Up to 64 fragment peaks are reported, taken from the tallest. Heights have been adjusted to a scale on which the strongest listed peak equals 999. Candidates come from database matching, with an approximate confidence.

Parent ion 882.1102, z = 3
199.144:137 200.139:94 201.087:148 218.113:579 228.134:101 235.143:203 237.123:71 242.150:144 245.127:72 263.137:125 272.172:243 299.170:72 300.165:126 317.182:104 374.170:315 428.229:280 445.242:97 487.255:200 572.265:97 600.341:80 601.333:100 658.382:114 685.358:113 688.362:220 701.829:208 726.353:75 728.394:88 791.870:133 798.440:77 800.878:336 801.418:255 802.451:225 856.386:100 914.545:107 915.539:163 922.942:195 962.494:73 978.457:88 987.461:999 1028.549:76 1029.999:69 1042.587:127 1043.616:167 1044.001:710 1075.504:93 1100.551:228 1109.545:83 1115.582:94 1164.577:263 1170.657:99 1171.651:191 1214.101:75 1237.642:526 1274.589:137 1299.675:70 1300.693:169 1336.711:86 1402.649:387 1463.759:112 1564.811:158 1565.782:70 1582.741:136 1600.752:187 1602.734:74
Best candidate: VYAGPTHPHDAQQPTPFEIIQVAQ
How sure: 0.99
Chemical formula: C120H178N32O36 | Calculated monoisotopic mass: 2643.3082 Da | Bond coverage: 12 of 23 | Species: Frankia alni | Order not fixed by the main ion series: V1-Y2, A3-H7, P8-D10, A11-Q12, P14-T15, P16-F17, A23-Q24
Identified fragments:
ion	m/z
b18++	987.46
b19++	1044.00
y2+	218.11
b13+	1402.65
b15++	800.88
internal PFE	374.17
b21++	1164.58
b20++	1100.55
b13++	701.83
a2+	235.14
internal PFEI	487.26
b17++	922.94
b15+	1600.75
y2-NH3+	201.09
internal IQ	242.15
b12+	1274.59
b15-H2O+	1582.74
b15-H2O++	791.87
b2+	263.14
internal PTPFEI	685.36
y3+	317.18
internal QV	228.13
y4+	445.24
internal QV-CO	200.14
b10+	1075.50
internal PFEIIQ	728.39
b18-H2O++	978.46
internal PFEII	600.34
b7+	726.35
b22++	1214.10
y3-H2O+	299.17
b2-H2O+	245.13

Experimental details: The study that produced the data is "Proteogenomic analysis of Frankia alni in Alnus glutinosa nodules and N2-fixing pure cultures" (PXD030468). The sample was sourced from Frankia alni. Proteolysis was carried out with trypsin. Recorded on Q Exactive HF.